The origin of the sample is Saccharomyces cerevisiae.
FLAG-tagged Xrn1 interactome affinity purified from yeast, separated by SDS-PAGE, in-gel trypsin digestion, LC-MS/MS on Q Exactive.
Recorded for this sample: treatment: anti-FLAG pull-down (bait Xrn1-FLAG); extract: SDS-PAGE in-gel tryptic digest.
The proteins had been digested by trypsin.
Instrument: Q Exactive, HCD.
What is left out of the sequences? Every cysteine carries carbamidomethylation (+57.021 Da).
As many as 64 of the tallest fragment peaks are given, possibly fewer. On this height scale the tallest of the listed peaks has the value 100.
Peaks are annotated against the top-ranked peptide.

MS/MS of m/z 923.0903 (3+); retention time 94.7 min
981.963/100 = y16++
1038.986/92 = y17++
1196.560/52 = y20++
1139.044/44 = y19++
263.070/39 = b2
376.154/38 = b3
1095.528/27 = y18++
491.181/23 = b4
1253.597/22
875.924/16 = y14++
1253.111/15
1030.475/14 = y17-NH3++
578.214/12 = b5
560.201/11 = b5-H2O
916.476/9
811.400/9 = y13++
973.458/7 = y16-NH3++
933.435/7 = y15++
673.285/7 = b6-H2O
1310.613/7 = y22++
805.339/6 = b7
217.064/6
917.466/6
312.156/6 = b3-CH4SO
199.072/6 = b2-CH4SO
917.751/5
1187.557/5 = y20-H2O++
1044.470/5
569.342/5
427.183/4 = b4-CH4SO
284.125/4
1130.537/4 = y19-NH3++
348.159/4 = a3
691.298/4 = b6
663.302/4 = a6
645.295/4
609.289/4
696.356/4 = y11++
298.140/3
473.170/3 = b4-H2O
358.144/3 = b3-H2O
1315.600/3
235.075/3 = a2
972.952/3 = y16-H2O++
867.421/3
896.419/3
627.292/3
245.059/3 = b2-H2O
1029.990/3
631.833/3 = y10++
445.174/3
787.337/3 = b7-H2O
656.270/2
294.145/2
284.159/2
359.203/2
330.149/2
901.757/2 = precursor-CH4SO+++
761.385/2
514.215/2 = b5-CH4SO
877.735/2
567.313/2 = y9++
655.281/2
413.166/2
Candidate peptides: {"M(+15.99)DLDSINPDETEEEFQNRVNSIR": "firm"}
PTMs: oxidation on M1
Precursor error: +3.2 ppm
Cleavages seen: 13 of 22
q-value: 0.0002
Protein's organism: Saccharomyces cerevisiae
Stretches of unproven order: T11-E12, F15-R23